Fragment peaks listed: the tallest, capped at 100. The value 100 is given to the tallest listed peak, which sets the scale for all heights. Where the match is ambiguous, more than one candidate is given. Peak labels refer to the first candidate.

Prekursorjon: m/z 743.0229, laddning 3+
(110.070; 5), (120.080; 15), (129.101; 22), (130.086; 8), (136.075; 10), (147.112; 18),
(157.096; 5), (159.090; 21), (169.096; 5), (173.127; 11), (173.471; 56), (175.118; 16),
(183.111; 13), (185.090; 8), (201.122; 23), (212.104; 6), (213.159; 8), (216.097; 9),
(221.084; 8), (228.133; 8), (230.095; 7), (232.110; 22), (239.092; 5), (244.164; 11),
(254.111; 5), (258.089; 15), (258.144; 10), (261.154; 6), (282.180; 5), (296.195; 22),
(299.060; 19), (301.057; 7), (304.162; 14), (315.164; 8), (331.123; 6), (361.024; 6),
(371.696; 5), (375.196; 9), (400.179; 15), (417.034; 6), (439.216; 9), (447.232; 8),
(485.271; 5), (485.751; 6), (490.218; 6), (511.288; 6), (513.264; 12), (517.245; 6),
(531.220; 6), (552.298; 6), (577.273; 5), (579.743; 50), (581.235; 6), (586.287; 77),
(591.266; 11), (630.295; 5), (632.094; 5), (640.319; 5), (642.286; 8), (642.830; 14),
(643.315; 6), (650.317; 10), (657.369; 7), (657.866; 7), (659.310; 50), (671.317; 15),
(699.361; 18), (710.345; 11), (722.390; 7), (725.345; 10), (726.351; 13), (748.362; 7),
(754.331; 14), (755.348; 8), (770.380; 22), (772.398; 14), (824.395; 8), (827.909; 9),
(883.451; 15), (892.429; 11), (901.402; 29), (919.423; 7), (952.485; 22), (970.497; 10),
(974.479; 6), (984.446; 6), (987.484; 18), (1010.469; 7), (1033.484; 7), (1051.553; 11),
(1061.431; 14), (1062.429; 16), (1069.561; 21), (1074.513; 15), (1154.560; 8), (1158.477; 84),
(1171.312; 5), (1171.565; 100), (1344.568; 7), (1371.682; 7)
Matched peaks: 175.118 (y1), 304.162 (y2), 375.196 (y3), 490.218 (y4), 591.266 (y5), 754.331 (y6), 901.402 (y7), 1061.431 (y8), 531.220 (y8^2+), 1158.477 (y9), 579.743 (y9^2+), 1344.568 (y11), 511.288 (b5), 671.317 (b6), 770.380 (b7), 883.451 (b8), 970.497 (b9), 485.751 (b9^2+), 1069.561 (b10), 952.485 (b9-18), 1051.553 (b10-18), 643.315 (a6), 642.286 (int PVADC(+57.02)V), 120.080 (Imm-F), 136.075 (Imm-Y), 1062.429 (y8 M+1)
Putative peptide: KPVADC(+57.02)VISVPC(+57.02)FYTDAER, firm, 99%
Modified residues: carbamidomethylation on C6 and carbamidomethylation on C12 | Chemical formula: C97H151N25O31S2 | Calculated mass: 2226.0449 Da | Precursor error: +0.9 ppm | Bond coverage: 14 of 18 | Protein match: Heat shock 70 kDa 4-like protein (ROHU_014420, A0A498NTF6) | Protein positions: 135-153

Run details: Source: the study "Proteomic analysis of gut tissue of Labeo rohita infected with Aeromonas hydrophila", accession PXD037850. The sample was sourced from Labeo rohita. Conditions of this sample: material: intestine tissue; treatment: vehicle (PBS injection); time: 48 hours post infection. Protein digestion was performed with trypsin. Fragmentation was carried out by HCD, with Orbitrap Fusion as the instrument.